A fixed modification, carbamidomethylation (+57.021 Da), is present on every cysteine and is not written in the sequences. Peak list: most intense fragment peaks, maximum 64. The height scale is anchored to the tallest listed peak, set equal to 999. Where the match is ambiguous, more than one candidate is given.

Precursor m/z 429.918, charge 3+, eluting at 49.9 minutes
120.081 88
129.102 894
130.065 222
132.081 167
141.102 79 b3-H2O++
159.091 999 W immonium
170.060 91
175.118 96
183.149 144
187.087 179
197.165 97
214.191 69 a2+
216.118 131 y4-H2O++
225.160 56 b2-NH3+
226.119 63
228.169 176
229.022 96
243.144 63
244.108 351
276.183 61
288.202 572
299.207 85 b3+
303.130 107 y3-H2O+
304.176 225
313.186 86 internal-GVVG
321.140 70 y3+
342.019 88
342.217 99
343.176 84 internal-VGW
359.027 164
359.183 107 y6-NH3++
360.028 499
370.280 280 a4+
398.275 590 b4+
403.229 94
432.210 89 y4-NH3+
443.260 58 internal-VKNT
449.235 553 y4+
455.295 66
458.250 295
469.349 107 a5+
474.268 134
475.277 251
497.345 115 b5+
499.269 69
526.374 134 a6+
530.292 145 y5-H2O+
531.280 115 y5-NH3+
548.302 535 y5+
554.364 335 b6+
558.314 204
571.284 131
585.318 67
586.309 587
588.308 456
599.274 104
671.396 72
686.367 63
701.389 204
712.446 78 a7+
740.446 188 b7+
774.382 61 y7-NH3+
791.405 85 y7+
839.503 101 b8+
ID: KIGVVGWVKNTS
Confidence: firm
Formula: C59H98N16O16
Calculated mass: 1286.7347 Da
Matched intensity: 43%
Bonds covered: 7 of 11
Protein: Acylphosphatase-2 (ACYP2, P14621)
Location: 33-44
Protein's organism: Homo sapiens
Precursor neutral mass: 1286.732 Da

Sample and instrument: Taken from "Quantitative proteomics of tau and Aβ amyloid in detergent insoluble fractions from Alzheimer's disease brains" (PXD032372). Sample from Homo sapiens. The peptides come from proteins digested with Lys-N. Fragmentation by HCD; spectra measured on Orbitrap Eclipse.